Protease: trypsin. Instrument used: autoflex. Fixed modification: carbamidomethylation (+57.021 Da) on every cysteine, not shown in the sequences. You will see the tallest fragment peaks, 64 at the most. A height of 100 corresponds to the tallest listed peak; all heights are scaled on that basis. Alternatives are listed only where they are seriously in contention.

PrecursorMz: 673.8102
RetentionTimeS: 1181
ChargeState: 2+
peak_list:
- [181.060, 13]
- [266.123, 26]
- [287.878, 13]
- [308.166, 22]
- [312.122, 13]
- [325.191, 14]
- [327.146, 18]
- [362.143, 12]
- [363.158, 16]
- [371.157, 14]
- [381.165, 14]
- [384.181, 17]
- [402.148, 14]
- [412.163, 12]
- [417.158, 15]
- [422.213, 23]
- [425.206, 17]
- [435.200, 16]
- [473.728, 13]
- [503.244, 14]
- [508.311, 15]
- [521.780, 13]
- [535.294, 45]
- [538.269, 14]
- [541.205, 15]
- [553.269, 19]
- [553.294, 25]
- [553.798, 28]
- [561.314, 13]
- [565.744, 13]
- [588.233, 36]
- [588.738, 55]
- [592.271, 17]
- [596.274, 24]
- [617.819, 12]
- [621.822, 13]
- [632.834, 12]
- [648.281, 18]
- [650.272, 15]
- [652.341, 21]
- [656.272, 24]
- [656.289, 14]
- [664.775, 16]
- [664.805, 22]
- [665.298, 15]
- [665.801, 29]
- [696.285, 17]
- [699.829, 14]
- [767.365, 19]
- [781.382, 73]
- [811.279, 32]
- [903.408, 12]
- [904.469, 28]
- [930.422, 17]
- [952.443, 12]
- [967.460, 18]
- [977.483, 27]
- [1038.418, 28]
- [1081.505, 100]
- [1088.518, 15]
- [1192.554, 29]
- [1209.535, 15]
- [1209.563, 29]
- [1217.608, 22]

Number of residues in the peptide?
Residues: 10.

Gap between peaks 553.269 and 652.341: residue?
Between the peaks lies a gap of 99.072, matching valine (V), for which the residue mass is 99.068.

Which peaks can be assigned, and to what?
b2 at 266.123, y4 at 553.269, y9-H2O 2+ at 596.274, y5 at 652.341, parent-H2O 2+ at 664.805, parent-NH3 2+ at 665.298, y6 at 781.382, y7 at 967.460, y8 at 1081.505, y9 at 1209.563

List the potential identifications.
HQNWEVQYSR
Estimated confidence: confident, 99%

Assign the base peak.
The signal at m/z 1081.505 corresponds to y8, namely the last 8 residues (NWEVQYSR), charge 1+.

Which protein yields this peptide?
Protein YIF1A (YIF1A, O95070), residues 115 to 124.

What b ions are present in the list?
b2.